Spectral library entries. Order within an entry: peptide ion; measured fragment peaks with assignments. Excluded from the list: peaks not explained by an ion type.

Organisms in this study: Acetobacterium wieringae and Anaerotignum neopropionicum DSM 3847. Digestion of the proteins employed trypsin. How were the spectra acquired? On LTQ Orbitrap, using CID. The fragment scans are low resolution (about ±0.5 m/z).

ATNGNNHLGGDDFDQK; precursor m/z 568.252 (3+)
765.87  100.0 (y14²⁺)
708.86  25.3 (y13²⁺)
757.23  15.5 (y14-H2O²⁺ or y14-NH3²⁺)
511.05  14.5 (y14³⁺)
544.77  11.9 (y15³⁺)
705.76  10.7 (b14-H2O²⁺)
275.21  8.1 (y2)
714.76  6.9 (b14²⁺)
881.36  6.4 (y8)
402.78  3.5 (b8-H2O²⁺)
652.44  2.5 (y5)
882.45  2.2 (y8 isotope)
574.95  2.1 (b12-H2O²⁺)
822.39  1.7 (b8)
Est. probability: 0.99

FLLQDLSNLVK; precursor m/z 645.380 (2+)
916.51  100.0 (y8)
1029.36  65.1 (y9)
515.43  52.0 (y9²⁺)
673.37  26.2 (y6)
260.93  24.3 (b2)
788.59  20.2 (y7)
560.43  20.1 (y5)
1142.73  16.6 (y10)
617.41  14.5 (b5)
473.23  9.7 (y4)
799.35  9.1 (b7-H2O)
359.46  8.6 (y3)
1027.50  8.4 (b9-NH3)
246.28  6.9 (y2)
913.56  6.8 (b8-H2O)
502.42  5.6 (b4)
1044.75  4.0 (b9)
618.46  2.7 (b5 isotope)
Est. probability: 0.99

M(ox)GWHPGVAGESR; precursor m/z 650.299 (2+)
772.52  100.0 (y8)
618.61  92.0 (y6)
528.22  26.8 (b4)
909.51  20.6 (y9 or b9)
641.41  20.3 (parent-H2O²⁺)
773.42  20.3 (y8 isotope)
1038.35  15.7 (b10)
262.09  13.1 (y2)
391.25  12.5 (y3 or b3)
446.43  9.6 (y9-H2O²⁺ or b9-H2O²⁺)
519.34  8.8 (y5)
500.32  7.4 (a4)
675.32  6.2 (y7)
781.35  4.3 (b7)
448.31  3.9 (y4)
529.25  3.4 (b4 isotope)
548.57  2.2 (y10²⁺)
619.45  1.5 (y6 isotope)
676.26  1.0 (y7 isotope)
Est. probability: 0.99

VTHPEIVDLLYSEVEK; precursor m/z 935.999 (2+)
1533.60  100.0 (y13)
835.99  24.7 (y14²⁺)
826.88  23.5 (y14-H2O²⁺)
980.50  18.2 (y8)
1534.62  14.9 (y13 isotope)
1194.50  9.6 (y10)
891.38  8.9 (b8)
1280.66  7.7 (b11)
1436.65  7.3 (y12)
338.25  7.1 (b3)
767.35  6.2 (y13²⁺)
754.30  5.4 (y6)
1004.42  4.8 (b9)
776.32  4.7 (b7)
927.07  4.2 (parent-H2O²⁺)
564.41  4.0 (b5)
276.28  3.8 (y2)
677.43  3.8 (b6)
1095.67  3.7 (y9)
886.62  3.5 (y15²⁺)
1117.67  3.2 (b10)
755.14  3.2 (y6 isotope)
981.62  2.7 (y8 isotope)
320.20  2.3 (b3-H2O)
375.17  2.1 (y3)
892.38  2.0 (b8 isotope)
1096.68  1.8 (y9 isotope)
1195.45  1.8 (y10 isotope)
Est. probability: 0.99